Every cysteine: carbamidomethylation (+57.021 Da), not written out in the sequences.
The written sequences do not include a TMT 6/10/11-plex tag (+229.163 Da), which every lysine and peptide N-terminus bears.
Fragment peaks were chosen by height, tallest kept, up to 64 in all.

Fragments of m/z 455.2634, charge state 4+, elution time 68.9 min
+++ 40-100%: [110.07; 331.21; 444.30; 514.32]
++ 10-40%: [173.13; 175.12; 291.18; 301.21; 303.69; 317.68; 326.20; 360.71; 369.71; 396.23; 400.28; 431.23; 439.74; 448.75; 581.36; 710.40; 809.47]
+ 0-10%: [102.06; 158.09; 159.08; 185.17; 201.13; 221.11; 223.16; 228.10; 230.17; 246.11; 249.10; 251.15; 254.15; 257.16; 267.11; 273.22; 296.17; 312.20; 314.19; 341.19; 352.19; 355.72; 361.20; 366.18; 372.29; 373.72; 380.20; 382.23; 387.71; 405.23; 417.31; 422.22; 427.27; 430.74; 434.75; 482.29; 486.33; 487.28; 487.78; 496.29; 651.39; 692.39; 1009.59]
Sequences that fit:
* AVNHSASLVEHLGVR 99%
Modifications: only the fixed ones
Formula: C76[13C]4H133N24[15N]O23
Calculated monoisotopic mass: 1817.0111 Da
Mass error: +7.4 ppm
Bonds covered: 13 of 14
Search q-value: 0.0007
Source protein: Methyl-accepting chemotaxis sensory transducer with Cache sensor (Dhaf_0079, B8FY43)
Position in protein: 386-400
Species: Desulfitobacterium hafniense
Precursor neutral mass: 1817.024 Da
Peaks accounted for:
| m/z | ion |
|---|---|
| 175.12 | y(1) +R |
| 331.21 | y(3) +GV |
| 444.30 | y(4) +L |
| 581.36 | y(5) +H |
| 291.18 | y(5) 2+ |
| 710.40 | y(6) +E |
| 809.47 | y(7) +V |
| 1009.59 | y(9) +SL |
| 301.21 | b(1) +A |
| 400.28 | b(2) +V |
| 514.32 | b(3) +N |
| 651.39 | b(4) +H |
| 326.20 | b(4) 2+ |
| 369.71 | b(5) 2+ +S |
| 405.23 | b(6) 2+ +A |
| 448.75 | b(7) 2+ +S |
| 158.09 | y(1)-NH3 |
| 257.16 | y(2)-NH3 |
| 314.19 | y(3)-NH3 |
| 427.27 | y(4)-NH3 |
| 692.39 | y(6)-H2O |
| 317.68 | b(4)-NH3 2+ |
| 360.71 | b(5)-H2O 2+ |
| 361.20 | b(5)-NH3 2+ |
| 396.23 | b(6)-H2O 2+ |
| 439.74 | b(7)-H2O 2+ |
| 496.29 | b(8)-H2O 2+ |
| 273.22 | a(1) |
| 372.29 | a(2) |
| 486.33 | a(3) |
| 159.08 | SA internal |
| 173.13 | SL-CO internal |
| 201.13 | SL internal |
| 223.16 | HL-CO internal |
| 228.10 | SAS-H2O internal |
| 246.11 | SAS internal |
| 249.10 | EH-H2O internal |
| 251.15 | HL internal |
| 267.11 | EH internal |
| 366.18 | VEH internal |
| 380.20 | EHL internal |
| 102.06 | immonium E |
| 110.07 | immonium H |
| 230.17 | tag ion |

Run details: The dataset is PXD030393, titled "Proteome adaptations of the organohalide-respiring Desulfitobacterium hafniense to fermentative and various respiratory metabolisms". Sample source (organism): Desulfitobacterium hafniense DCB-2. The sample: strain: DCB-2; material: cells; extract: OFF-Gel peptide fraction; fraction: 10. Digestion was done with trypsin. Instrument and fragmentation method: Orbitrap Fusion Lumos, HCD.